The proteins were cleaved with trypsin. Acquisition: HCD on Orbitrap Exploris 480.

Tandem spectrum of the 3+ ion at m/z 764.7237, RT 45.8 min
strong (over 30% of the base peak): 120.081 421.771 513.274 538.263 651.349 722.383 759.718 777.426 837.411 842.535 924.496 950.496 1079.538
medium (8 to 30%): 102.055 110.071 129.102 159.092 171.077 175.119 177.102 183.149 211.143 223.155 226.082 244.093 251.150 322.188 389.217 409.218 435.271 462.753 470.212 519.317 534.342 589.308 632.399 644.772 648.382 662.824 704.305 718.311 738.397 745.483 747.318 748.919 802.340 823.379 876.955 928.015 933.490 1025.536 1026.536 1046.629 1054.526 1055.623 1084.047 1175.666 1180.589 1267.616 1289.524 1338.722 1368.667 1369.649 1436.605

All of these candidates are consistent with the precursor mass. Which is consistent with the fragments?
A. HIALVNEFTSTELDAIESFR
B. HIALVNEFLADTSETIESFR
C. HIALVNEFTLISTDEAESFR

Chosen: A (HIALVNEFTSTELDAIESFR).

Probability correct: 99%
Identified fragments: immonium E at 102.055, immonium H at 110.071, immonium F at 120.081, y1 at 175.119, a2 at 223.155, b2 at 251.150, b3 at 322.188, b7(2+) at 389.217, y3 at 409.218, b4 at 435.271, b8(2+) at 462.753, b9(2+) at 513.274, b5 at 534.342, y4 at 538.263, b6 at 648.382, y5 at 651.349, b12-H2O(2+) at 662.824, y6 at 722.383, b7 at 777.426, y7 at 837.411, b8 at 924.496, y8 at 950.496, b9 at 1025.536, y9 at 1079.538, y10 at 1180.589, y11 at 1267.616, y12 at 1368.667
Further peaks fit a co-eluting peptide: QDWINYHYEGFPLIASLTK/3 at m/z 765.72, with b2 at 244.093, y5 at 519.317, y6 at 632.399, y7 at 745.483, y8 at 842.535, y10 at 1046.629, y11 at 1175.666